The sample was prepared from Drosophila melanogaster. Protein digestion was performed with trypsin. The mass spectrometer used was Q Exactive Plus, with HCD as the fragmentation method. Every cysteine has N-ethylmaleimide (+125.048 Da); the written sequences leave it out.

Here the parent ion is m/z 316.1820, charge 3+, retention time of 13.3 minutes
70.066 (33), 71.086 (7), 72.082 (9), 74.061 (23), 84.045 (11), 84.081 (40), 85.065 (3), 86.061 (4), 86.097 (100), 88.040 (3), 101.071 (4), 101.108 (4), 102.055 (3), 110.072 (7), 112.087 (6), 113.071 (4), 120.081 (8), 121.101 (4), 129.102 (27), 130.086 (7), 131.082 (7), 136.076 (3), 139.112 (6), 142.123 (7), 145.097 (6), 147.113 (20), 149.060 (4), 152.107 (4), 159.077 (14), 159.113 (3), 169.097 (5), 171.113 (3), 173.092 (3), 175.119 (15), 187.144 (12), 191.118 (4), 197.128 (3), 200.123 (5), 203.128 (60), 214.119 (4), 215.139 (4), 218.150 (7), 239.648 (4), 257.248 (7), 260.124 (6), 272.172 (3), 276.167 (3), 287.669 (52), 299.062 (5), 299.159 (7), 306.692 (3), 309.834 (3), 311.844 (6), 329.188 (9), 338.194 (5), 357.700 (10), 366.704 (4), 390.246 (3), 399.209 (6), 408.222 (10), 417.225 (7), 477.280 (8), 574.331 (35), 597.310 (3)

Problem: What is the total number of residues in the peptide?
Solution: Number of residues: 9.

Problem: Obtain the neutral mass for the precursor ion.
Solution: 945.524 Da, calculated as (m/z − 1.00728) × 3.

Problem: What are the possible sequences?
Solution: LTGTPSSKR
Reliability: 99%

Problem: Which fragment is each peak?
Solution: 175.119 [y1], 390.246 [y3], 477.280 [y4], 574.331 [y5], 287.669 [y5++], 338.194 [y6++], 366.704 [y7++], 417.225 [y8++], 215.139 [b2], 329.188 [y6-H2O++], 357.700 [y7-H2O++], 408.222 [y8-H2O++], 197.128 [b2-H2O], 187.144 [a2], 131.082 [internal-TG-CO], 159.077 [internal-TG], 260.124 [internal-TGT], 70.066 [immonium P], 74.061 [immonium T], 84.081 [immonium K-NH3], 86.097 [immonium L/I], 101.108 [immonium K], 112.087 [immonium R-NH3]

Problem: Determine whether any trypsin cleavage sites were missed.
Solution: 1 found, after K8.